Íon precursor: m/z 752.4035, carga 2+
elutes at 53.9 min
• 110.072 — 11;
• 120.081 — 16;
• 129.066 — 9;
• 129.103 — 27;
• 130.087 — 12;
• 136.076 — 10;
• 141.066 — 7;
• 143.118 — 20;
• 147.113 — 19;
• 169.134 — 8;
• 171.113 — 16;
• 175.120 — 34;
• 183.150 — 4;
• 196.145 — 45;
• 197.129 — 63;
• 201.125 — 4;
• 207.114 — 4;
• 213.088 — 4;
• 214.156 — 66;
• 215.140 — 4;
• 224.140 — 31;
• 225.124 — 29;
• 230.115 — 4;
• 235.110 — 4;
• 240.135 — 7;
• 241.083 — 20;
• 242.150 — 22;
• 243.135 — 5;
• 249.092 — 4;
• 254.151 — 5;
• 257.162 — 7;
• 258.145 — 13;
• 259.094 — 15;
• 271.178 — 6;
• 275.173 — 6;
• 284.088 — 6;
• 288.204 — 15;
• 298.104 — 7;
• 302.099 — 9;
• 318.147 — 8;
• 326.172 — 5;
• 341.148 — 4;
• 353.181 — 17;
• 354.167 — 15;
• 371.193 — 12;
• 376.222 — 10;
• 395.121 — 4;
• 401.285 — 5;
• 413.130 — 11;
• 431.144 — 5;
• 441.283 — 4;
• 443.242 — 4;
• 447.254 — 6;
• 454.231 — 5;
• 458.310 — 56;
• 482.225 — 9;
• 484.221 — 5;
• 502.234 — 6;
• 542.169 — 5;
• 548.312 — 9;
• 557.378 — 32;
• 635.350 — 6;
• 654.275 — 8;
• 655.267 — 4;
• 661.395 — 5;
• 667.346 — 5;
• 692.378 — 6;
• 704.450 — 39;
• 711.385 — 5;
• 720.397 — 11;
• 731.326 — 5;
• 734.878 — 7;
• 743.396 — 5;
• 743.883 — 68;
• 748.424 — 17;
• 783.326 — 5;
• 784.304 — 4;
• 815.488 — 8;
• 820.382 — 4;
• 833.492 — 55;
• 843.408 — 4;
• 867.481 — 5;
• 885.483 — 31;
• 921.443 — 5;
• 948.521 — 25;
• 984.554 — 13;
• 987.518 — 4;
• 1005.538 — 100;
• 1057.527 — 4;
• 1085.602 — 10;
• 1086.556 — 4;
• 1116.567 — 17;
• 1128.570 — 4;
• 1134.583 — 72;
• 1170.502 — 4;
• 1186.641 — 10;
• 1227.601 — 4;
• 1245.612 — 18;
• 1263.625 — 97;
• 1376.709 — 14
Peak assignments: y1 (147.113) | y2 (275.173) | y3 (376.222) | y4 (447.254) | y5 (548.312) | y6 (661.395) | y7 (748.424) | y8 (885.483) | y8(2+) (443.242) | y9 (984.554) | y10 (1085.602) | y11 (1186.641) | y12(2+) (667.346) | b2 (171.113) | b3 (318.147) | b8 (843.408) | b10 (1057.527) | b11 (1128.570) | y1-H2O (129.103) | y1-NH3 (130.087) | y2-H2O (257.162) | y2-NH3 (258.145) | y8-H2O (867.481) | y12-CH4SO(2+) (635.350) | b3-CH4SO (254.151) | b5-H2O (502.234) | b7-CH4SO (692.378) | a2 (143.118) | precursor-CH4SO(2+) (720.397) | precursor-H2O(2+) (743.396) | precursor-NH3(2+) (743.883) | imm H (110.072)
Candidate: GLM[Oxidation]TTVHSLTATQK
Probability: 45%
Other possibilities: GLM[Oxidation]TTVHSITATQK, 45%

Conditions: Peptides were produced with trypsin as the protease. How were the ions fragmented? By HCD.